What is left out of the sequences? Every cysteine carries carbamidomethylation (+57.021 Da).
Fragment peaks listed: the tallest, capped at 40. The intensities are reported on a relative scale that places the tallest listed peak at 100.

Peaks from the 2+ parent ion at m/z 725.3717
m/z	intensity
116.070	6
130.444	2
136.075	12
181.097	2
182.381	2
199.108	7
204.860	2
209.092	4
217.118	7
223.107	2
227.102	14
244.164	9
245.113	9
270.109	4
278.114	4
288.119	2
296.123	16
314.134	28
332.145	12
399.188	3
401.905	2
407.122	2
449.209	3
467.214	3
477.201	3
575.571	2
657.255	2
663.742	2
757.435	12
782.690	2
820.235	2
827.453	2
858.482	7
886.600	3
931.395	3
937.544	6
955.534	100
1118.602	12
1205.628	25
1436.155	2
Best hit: [Acetyl]-TTSYPTPRPYPK, 99%
Mods: acetylation on the N-terminus
Calculated monoisotopic mass: 1448.7300 Da
Share of listed intensity explained: 78%
Backbone bonds with an ion: 6 of 11
Protein's organism: Homo sapiens
Precursor neutral mass: 1448.729 Da
Fragment ions: 244.164 = y2+ +PK | 757.435 = y6+ | 858.482 = y7+ +T | 955.534 = y8+ +P | 1118.602 = y9+ +Y | 1205.628 = y10+ +S | 245.113 = b2+ +[Acetyl]-TT | 332.145 = b3+ +S | 227.102 = b2-H2O+ | 314.134 = b3-H2O+ | 477.201 = b4-H2O+ | 116.070 = a1+ | 217.118 = a2+ | 181.097 = internal PT-H2O | 199.108 = internal PT | 136.075 = Y immonium

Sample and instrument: Sample source (organism): Homo sapiens. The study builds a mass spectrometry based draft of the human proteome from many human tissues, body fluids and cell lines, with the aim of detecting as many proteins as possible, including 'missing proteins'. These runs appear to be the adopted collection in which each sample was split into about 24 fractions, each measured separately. The proteins underwent trypsin digestion. Precursor fragmentation: HCD.